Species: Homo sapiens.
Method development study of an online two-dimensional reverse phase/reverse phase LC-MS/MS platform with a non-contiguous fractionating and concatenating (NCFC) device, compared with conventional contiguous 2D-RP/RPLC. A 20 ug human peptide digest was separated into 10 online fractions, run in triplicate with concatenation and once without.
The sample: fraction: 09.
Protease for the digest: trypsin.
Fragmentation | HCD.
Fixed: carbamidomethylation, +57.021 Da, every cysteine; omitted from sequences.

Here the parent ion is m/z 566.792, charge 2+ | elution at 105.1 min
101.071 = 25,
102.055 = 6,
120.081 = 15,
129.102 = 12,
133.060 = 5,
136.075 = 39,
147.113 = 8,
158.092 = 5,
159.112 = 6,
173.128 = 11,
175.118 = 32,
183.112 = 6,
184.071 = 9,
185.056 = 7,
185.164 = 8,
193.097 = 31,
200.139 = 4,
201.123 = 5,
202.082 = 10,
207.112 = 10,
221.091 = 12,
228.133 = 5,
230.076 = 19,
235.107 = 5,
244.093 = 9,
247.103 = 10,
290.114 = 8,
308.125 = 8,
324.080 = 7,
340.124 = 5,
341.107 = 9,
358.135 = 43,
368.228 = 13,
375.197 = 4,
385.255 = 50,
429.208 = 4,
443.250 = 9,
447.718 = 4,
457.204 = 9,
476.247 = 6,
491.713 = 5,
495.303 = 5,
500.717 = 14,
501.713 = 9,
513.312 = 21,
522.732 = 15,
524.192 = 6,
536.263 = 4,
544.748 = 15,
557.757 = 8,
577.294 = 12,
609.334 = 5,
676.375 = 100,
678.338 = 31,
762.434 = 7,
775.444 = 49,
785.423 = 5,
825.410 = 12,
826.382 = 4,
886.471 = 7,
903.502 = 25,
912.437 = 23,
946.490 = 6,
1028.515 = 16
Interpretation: NDQVYQPLR
Reliability: 0.99
Modified residues: none
Formula: C49H77N15O16
Calculated mass: 1131.5673 Da
Explained intensity: 54%
Bonds covered: 6 of 8
Protein match: T-cell surface glycoprotein CD3 delta chain (CD3D, P04234)
Residues: 145-153
Organism: Homo sapiens
Neutral mass: 1131.569 Da
Stretches of unproven order: N1-D2, P7-L8
Peaks accounted for:
175.118	y1
385.255	y3
513.312	y4
676.375	y5
775.444	y6
903.502	y7
230.076	b2
358.135	b3
457.204	b4
158.092	y1-NH3
368.228	y3-NH3
495.303	y4-H2O
886.471	y7-NH3
340.124	b3-H2O
341.107	b3-NH3
202.082	a2
429.208	a4
200.139	int QV-CO
228.133	int QV
244.093	int DQ
101.071	Q immonium
136.075	Y immonium